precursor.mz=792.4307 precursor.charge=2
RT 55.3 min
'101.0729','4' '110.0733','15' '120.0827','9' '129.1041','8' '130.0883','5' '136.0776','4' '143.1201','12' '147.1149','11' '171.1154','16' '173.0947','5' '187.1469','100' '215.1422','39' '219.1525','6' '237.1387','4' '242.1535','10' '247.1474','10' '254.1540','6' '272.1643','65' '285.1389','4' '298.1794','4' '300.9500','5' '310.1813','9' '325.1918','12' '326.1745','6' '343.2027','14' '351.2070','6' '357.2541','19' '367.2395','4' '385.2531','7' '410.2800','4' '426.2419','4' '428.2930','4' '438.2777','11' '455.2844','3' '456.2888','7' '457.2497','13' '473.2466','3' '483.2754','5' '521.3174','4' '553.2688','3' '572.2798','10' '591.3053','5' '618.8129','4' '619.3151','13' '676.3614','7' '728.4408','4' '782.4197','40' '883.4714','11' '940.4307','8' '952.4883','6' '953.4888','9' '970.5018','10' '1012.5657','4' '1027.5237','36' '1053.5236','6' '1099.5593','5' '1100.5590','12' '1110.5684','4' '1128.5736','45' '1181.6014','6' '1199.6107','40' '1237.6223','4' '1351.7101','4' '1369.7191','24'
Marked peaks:
147.1149  y1 +K
310.1813  y2 +Y
457.2497  y3 +F
572.2798  y4 +D
782.4197  y6 +PL
883.4714  y7 +T
970.5018  y8 +S
1027.5237  y9 +G
1128.5736  y10 +T
1199.6107  y11 +A
1369.7191  y13 +GL
215.1422  b2 +TI
272.1643  b3 +G
385.2531  b4 +L
456.2888  b5 +A
129.1041  y1-H2O
130.0883  y1-NH3
952.4883  y8-H2O
1110.5684  y10-H2O
1181.6014  y11-H2O
591.3053  y11-H2O 2+
1351.7101  y13-H2O
676.3614  y13-H2O 2+
254.1540  b3-H2O
367.2395  b4-H2O
438.2777  b5-H2O
187.1469  a2
357.2541  a4
428.2930  a5
143.1201  internal-IG-CO
171.1154  internal-IG
173.0947  internal-AT
242.1535  internal-GLA
326.1745  internal-PLD
343.2027  internal-GLAT
473.2466  internal-PLDF
120.0827  Imm-F
136.0776  Imm-Y
Suggested sequence: TIGLATGSTPLDFYK
Probability: 99%
Also possible: n/a
Mods: none
Elemental formula: C73H114N16O23
Calculated monoisotopic mass: 1582.8243 Da
Precursor error: +14.2 ppm
Backbone bonds with an ion: 12 of 14
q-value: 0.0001
Source protein: Glucosamine-6-phosphate deaminase (nagB, A0A1D2KWV1)
Protein's organism: Brochothrix thermosphacta
Order not shown by the fragments: T1-I2, P10-L11

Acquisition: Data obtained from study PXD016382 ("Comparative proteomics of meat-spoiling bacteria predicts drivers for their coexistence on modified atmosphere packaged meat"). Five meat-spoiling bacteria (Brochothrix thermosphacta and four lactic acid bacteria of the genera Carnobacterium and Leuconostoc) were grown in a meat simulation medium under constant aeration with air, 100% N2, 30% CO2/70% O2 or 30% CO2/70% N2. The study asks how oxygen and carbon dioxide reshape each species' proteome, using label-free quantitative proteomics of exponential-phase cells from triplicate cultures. Sample conditions: material: bacterial cells; medium: meat simulation medium; time: exponential growth phase. Enzyme: trypsin. Acquisition: HCD on Q Exactive HF-X.